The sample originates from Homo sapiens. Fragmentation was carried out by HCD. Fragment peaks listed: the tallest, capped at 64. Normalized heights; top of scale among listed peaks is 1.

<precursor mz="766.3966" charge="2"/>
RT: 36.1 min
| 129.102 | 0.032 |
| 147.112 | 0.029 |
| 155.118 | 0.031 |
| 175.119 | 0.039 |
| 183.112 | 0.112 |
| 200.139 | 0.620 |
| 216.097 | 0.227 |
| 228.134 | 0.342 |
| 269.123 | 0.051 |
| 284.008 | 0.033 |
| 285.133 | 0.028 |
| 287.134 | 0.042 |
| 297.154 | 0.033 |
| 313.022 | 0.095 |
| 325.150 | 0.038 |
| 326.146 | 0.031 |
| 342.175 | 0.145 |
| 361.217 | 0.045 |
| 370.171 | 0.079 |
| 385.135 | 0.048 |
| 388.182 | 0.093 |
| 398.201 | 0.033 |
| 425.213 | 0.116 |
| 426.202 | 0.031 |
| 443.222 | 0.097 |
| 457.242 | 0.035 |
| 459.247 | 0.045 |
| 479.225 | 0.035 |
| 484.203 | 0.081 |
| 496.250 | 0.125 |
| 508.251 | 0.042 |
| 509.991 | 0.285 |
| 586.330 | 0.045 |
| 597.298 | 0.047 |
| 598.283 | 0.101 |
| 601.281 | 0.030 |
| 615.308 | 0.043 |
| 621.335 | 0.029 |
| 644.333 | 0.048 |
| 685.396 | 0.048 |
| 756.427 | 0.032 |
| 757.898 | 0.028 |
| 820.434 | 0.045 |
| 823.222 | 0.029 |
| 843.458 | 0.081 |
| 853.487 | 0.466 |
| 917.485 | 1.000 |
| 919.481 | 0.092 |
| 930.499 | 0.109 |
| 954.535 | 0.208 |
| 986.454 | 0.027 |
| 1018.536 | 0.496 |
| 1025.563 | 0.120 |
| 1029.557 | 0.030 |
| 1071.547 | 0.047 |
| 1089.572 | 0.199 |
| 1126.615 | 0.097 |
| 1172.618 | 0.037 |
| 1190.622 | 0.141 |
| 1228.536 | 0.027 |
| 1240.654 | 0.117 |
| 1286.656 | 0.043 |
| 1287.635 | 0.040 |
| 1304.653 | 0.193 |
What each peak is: y1 +R = 175.119; y3 +SV = 361.217; y4 +M(ox) = 508.251; y5 +L = 621.335; y7 +AQ = 820.434; y8 +P = 917.485; y8(2+) = 459.247; y9 +T = 1018.536; y10 +A = 1089.572; y11 +T = 1190.622; y12 +N = 1304.653; b2 +NI = 228.134; b3 +N = 342.175; b4 +T = 443.222; b6 +AT = 615.308; y6-CH4SO = 685.396; y8-CH4SO = 853.487; y9-CH4SO = 954.535; y10-H2O = 1071.547; y11-CH4SO = 1126.615; y11-H2O = 1172.618; y12-CH4SO = 1240.654; y12-H2O = 1286.656; y12-NH3 = 1287.635; y12-NH3(2+) = 644.333; b3-NH3 = 325.150; b4-H2O = 425.213; b4-NH3 = 426.202; b5-H2O = 496.250; b6-H2O = 597.298; b6-NH3 = 598.283; a2 = 200.139; precursor-NH3(2+) = 757.898; int(NT) = 216.097; int(NTA-H2O) = 269.123; int(NTA) = 287.134; int(PAQ) = 297.154; int(NTAT) = 388.182; int(TPAQ) = 398.201
Call: NINTATPAQLM(ox)SVR
Posterior probability: 0.99
Modified residues: oxidation on M11
Explained intensity: 78%
Protein: Endonuclease/exonuclease/phosphatase family domain-containing protein 1 (EEPD1, Q7L9B9)
Location: 138-151
Observed mass: 1530.779 Da